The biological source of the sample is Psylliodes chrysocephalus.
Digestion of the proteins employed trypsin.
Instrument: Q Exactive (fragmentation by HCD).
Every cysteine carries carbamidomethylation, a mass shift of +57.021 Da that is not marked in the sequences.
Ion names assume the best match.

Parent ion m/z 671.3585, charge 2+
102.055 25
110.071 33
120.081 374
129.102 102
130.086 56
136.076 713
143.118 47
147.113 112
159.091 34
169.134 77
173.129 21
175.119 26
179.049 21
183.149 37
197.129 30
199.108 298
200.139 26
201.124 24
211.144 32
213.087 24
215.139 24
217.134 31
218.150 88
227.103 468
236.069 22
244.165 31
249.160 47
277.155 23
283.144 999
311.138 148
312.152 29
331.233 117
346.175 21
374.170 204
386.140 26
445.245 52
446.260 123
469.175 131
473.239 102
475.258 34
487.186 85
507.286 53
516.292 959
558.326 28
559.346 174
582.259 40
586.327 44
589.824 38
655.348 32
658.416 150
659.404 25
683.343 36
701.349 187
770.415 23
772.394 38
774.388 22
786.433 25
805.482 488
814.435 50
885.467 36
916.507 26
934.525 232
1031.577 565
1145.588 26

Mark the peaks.
mz,ion
147.113,y1 +K
218.150,y2 +A
331.233,y3 +L
446.260,y4 +D
559.346,y5 +L
658.416,y6 +V
805.482,y7 +F
934.525,y8 +E
1031.577,y9 +P
516.292,y9²⁺
589.824,y10²⁺ +F
311.138,b2 +YF
129.102,y1-H2O
130.086,y1-NH3
200.139,y2-H2O
201.124,y2-NH3
916.507,y8-H2O
507.286,y9-H2O²⁺
283.144,a2
199.108,internal-PE-CO
227.103,internal-PE
374.170,internal-FPE
473.239,internal-PEFV
475.258,internal-FVLD
586.327,internal-PEFVL
701.349,internal-PEFVLD
102.055,Imm-E
120.081,Imm-F
136.076,Imm-Y

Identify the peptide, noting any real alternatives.
YFPEFVLDLAK (confident, 99%)

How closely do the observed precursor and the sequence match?
We calculate m/z 671.3581, so the error is +0.6 ppm.

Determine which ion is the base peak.
The peak at m/z 283.144 comes from a2, that is, the first 2 residues (YF), charge 1+, minus CO.

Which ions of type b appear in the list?
b2.

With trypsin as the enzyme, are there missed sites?
Missed cleavages: none.